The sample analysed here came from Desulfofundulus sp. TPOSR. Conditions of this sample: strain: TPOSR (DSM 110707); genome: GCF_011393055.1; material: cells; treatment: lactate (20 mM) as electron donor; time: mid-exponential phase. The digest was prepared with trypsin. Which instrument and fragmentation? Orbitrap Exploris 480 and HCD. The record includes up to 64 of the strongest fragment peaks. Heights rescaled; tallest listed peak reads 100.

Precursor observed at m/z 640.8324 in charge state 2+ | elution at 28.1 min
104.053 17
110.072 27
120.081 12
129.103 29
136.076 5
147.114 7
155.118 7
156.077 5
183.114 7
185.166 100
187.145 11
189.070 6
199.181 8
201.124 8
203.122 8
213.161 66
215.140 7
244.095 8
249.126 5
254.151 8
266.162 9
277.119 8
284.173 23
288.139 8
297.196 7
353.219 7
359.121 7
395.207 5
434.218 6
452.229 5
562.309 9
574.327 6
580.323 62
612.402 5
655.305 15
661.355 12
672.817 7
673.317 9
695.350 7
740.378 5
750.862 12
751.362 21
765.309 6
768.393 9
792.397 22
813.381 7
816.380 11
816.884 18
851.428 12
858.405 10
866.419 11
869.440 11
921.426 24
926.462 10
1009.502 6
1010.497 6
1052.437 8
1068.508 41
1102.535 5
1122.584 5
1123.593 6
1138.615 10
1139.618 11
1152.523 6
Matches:
#1 VIFEMSGQEIK - firm
Formula: C57H93N13O18S | Calculated mass: 1279.6482 Da | Precursor mass error: +1.6 ppm | Intensity explained: 36% | Bond coverage: 5 of 10 | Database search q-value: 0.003 | Measured neutral mass: 1279.650 Da | Residues whose order the peaks leave open: V1-I2, F3-E4, G7-I10
Ions assigned:
a2: 185.166
b2: 213.161
y9: 1068.508
y1-H2O: 129.103
y7: 792.397
M immonium: 104.053
y6: 661.355
F immonium: 120.081
y1: 147.114
y5: 574.327